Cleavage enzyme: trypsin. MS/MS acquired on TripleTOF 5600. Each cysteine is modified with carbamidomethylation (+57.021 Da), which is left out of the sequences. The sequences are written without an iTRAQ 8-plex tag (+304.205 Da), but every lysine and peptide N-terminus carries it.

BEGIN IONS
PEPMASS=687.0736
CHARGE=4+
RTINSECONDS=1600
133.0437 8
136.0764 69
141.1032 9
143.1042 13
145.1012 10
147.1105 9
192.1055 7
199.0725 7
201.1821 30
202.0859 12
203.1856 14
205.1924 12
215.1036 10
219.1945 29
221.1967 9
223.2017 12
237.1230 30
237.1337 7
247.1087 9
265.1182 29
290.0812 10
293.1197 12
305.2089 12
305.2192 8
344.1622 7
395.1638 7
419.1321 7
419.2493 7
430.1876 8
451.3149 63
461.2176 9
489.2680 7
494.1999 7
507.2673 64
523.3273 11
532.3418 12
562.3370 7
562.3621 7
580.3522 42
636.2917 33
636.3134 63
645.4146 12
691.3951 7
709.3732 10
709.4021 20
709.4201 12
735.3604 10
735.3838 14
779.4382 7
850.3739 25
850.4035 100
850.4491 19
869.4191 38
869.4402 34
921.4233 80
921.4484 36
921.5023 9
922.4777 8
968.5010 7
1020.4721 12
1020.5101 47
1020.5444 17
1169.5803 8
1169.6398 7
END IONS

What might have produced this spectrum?
1. SDEVDAVYTYESNVCEEK, 0.99

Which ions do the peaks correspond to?
133.0437,C(cam) immonium
136.0764,Y immonium
215.1036,internal-VD
237.1230,internal-YT-28
247.1087,internal-YT-18
265.1182,internal-YT
290.0812,internal-CE
451.3149,y1
489.2680,b2-18
507.2673,b2
580.3522,y2
636.3134,b3
691.3951,y3-18
709.4021,y3
735.3838,b4
850.4035,b5
869.4402,y4
921.4484,b6
968.5010,y5
1020.5101,b7
1169.5803,y7

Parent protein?
MD-2-related lipid-recognition domain-containing protein (Ahy_B07g088299, A0A444YE32), residues 86 to 103.

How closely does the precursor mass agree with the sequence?
The error is -10.7 ppm relative to the theoretical m/z of 687.0810.